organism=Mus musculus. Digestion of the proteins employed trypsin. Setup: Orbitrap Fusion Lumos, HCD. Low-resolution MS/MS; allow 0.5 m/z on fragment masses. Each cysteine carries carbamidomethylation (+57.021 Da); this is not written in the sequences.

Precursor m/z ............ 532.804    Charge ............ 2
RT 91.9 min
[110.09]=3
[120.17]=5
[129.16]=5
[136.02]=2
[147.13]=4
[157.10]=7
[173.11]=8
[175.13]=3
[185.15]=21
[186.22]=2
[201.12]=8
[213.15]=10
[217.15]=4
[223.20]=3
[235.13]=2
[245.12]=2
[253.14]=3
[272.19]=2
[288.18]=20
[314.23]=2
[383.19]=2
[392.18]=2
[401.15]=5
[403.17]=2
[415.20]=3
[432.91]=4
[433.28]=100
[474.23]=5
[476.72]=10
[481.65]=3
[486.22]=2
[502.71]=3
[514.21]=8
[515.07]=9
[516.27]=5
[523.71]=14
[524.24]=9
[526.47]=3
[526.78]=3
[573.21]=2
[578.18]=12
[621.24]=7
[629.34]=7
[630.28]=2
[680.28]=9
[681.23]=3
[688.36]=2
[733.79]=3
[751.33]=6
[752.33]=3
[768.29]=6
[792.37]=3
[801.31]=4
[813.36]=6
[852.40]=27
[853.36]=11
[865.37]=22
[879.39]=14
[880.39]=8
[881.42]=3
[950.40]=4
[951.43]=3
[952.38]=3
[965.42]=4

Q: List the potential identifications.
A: VLTAFGESIK, 99%

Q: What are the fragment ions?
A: [(147.13, "y1"), (680.28, "y6"), (751.33, "y7"), (852.40, "y8"), (965.42, "y9"), (213.15, "b2"), (314.23, "b3"), (129.16, "y1-H2O"), (514.21, "b5-H2O"), (185.15, "a2"), (523.71, "parent-H2O++"), (120.17, "imm F"), (681.23, "y6 isotope"), (752.33, "y7 isotope"), (853.36, "y8 isotope")]

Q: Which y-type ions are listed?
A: y1, y6, y7, y8 and y9.

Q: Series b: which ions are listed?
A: b2 and b3.

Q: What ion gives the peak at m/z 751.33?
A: m/z 751.33 = y7; the last 7 residues (AFGESIK), charge 1+.

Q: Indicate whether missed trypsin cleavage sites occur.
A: No missed cleavages.